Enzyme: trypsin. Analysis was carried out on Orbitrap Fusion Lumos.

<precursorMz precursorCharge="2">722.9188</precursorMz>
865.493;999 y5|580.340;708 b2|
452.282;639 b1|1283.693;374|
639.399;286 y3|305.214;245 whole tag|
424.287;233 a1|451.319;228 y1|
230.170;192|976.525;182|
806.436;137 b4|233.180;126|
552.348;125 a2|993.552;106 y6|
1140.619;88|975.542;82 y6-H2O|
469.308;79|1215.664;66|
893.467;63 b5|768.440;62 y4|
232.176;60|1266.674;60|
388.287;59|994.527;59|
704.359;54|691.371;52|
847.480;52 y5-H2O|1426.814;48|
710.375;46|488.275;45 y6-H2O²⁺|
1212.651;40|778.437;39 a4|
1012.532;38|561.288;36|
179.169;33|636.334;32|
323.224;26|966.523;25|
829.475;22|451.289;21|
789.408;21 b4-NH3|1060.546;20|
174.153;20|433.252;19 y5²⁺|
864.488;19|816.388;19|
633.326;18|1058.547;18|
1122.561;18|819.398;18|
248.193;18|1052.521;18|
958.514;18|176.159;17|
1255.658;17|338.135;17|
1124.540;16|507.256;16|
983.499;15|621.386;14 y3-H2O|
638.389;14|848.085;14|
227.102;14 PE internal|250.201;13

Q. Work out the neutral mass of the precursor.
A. From (m/z − 1.00728) × 2 we get 1443.823 Da.

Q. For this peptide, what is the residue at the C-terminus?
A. K = lysine.

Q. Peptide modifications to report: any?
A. Yes: a TMTpro tag on the N-terminus and a TMTpro tag on K7.

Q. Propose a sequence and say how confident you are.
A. {"(+304.21)-FQPESTK(+304.21)": 0.99}

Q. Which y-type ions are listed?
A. y1, y3, y4, y5 and y6.

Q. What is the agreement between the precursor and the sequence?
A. We calculate m/z 722.9182, so the error is +0.8 ppm.

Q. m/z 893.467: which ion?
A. m/z 893.467 is identified as b5, representing the first 5 residues (FQPES), charge 1+.